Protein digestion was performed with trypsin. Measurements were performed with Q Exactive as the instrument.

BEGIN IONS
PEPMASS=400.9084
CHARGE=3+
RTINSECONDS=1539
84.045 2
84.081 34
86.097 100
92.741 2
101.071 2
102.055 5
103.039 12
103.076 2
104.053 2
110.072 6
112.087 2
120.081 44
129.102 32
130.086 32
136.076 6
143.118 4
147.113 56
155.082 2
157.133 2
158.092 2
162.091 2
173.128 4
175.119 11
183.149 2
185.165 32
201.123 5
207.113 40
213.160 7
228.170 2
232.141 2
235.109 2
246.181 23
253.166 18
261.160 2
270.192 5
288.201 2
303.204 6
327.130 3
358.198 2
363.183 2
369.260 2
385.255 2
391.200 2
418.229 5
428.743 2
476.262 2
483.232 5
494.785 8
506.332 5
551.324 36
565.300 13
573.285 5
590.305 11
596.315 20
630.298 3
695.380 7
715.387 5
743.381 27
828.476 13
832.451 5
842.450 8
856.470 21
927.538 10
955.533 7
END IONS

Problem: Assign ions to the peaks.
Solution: 84.081 is immonium K-NH3 | 86.097 is immonium L/I | 112.087 is immonium R-NH3 | 120.081 is immonium F | 129.102 is y1-H2O | 130.086 is y1-NH3 | 147.113 is y1 | 155.082 is int(PG) | 185.165 is a2 | 213.160 is b2 | 228.170 is y2-H2O | 246.181 is y2 | 253.166 is b5-H2O++ | 261.160 is int(FL) | 270.192 is int(LR) | 327.130 is int(PGGD) | 369.260 is b3 | 494.785 is y9++ | 506.332 is y4 | 551.324 is y10++ | 695.380 is b7 | 832.451 is y8 | 842.450 is b8 | 927.538 is a9 | 955.533 is b9

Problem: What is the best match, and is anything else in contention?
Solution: VLRPGGDFLVK
P(correct): 99%